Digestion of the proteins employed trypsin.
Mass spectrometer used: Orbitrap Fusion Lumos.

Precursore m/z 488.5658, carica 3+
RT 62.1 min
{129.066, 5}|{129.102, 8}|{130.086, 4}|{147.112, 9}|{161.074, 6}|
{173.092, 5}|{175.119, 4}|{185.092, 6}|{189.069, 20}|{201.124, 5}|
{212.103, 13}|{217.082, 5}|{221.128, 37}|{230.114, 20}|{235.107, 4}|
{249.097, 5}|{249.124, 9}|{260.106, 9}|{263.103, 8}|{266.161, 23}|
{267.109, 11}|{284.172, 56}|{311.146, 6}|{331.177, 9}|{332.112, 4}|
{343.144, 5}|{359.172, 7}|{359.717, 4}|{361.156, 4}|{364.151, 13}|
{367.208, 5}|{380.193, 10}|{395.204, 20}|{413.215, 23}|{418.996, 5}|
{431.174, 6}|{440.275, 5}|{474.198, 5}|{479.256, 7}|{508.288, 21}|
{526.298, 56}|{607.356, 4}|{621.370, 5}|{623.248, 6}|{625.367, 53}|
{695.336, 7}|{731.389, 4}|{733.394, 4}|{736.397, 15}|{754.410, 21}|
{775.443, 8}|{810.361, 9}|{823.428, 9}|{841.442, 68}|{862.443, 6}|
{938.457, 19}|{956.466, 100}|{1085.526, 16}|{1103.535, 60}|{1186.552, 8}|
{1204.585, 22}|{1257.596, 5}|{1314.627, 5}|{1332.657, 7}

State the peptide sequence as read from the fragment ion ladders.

Converting the precursor at m/z 488.5658 (3+) to neutral mass gives 1462.676 Da.

y ladder, read from the C-terminal end, beginning with water plus a proton (19.018):
y1 147.112: +128.094 = K
y2 284.172: +137.060 = H
y3 413.215: +129.043 = E
y4 526.298: +113.083 = L/I
y5 625.367: +99.069 = V
y6 754.410: +129.043 = E
y7 841.442: +87.032 = S
y8 956.466: +115.024 = D
y9 1103.535: +147.069 = F
y10 1204.585: +101.050 = T
The gap from the last y ion to the whole peptide (MH+) is 259.10, which corresponds to a gap (could be C(+57.02) + V, or M + Q, in either order)

b ladder, read from the N-terminal end, beginning with a proton (1.007):
b2 189.069: +188.062 = a gap (could be G + M, or S + T, in either order)
b3 260.106: +71.037 = A
b4 361.156: +101.050 = T
b6 623.248: +262.092 = a gap (could be D + F, or M + M, in either order)

Reading, N- to C-terminus: [188.062 Da]ATFDSEVLEHK (unresolved stretches are given as masses). L is written for L/I.

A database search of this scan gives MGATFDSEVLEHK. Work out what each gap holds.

188.062 Da is MG, whose residues add up to 188.062.
The whole peptide comes to 1462.676 Da, against 1462.676 measured.

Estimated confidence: high
Assigned peaks: 956.47 y8, 841.44 y7, 1103.54 y9, 526.30 y4, 284.17 y2, 625.37 y5, 221.13 internal TF-CO, 266.16 y2-H2O, 413.22 y3, 1204.59 y10, 508.29 y4-H2O, 754.41 y6, 189.07 b2, 230.11 internal GAT, 395.20 y3-H2O, 938.46 y8-H2O, 1085.53 y9-H2O, 736.40 y6-H2O, 364.15 internal TFD, 212.10 internal GAT-H2O, 267.11 internal EH, 380.19 internal LEH, 147.11 y1, 260.11 b3, 823.43 y7-H2O, 249.12 internal TF, 263.10 internal FD, 129.10 y1-H2O, 161.07 a2, 623.25 b6, 431.17 internal DSEV, 173.09 internal AT, 249.10 internal EH-H2O, 217.08 internal SE, 343.14 b4-H2O, 129.07 internal GA, 1314.63 y12-H2O, 235.11 internal FD-CO, 361.16 b4, 607.36 y5-H2O, 130.09 y1-NH3, 332.11 internal DSE